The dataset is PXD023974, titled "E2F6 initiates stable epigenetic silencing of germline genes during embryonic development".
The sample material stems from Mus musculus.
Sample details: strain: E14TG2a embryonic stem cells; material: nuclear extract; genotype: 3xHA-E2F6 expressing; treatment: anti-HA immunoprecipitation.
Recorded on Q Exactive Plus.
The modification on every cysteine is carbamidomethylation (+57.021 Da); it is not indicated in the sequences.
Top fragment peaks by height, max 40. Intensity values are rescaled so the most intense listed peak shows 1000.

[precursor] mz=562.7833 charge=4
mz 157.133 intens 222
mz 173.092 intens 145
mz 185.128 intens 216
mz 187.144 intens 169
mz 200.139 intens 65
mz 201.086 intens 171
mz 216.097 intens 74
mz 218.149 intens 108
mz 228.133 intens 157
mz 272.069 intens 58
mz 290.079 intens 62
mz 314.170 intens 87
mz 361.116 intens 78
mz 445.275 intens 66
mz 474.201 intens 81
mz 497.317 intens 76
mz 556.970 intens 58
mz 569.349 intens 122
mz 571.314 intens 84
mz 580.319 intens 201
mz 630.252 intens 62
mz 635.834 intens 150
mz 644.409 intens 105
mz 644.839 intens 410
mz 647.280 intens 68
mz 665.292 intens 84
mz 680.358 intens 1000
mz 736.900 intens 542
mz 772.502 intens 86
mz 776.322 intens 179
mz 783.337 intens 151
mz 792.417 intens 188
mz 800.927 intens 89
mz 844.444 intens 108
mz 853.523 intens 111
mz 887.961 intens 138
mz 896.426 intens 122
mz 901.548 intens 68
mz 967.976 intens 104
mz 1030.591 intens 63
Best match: IAECSSQLAEEEEKAKNLAK (confident, 99%)
Modifications: only the fixed ones | Monoisotopic mass: 2247.1053 Da | Precursor error: -0.5 ppm | Bonds covered: 15 of 19 | Protein: Myosin-10 (Myh10, Q61879) | Taxon: Mus musculus | Order taken from the database: I1-A2, A15-K16, N17-L18, A19-K20
Explained peaks: {"a2": 157.133, "int AE-CO": 173.092, "b2": 185.128, "y2-H2O": 200.139, "int AE": 201.086, "int SQ": 216.097, "y2": 218.149, "int NL": 228.133, "int EC-H2O": 272.069, "int EC": 290.079, "b3": 314.170, "int AEC": 361.116, "y4": 445.275, "b4": 474.201, "y10-H2O^2+": 571.314, "y10^2+": 580.319, "b6-H2O": 630.252, "y11-H2O^2+": 635.834, "y6": 644.409, "y11^2+": 644.839, "y12^2+": 680.358, "y13^2+": 736.900, "y7": 772.502, "b7": 776.322, "y14-NH3^2+": 792.417, "y14^2+": 800.927, "y15^2+": 844.444, "y16^2+": 887.961, "y8": 901.548, "y17^2+": 967.976, "y9": 1030.591}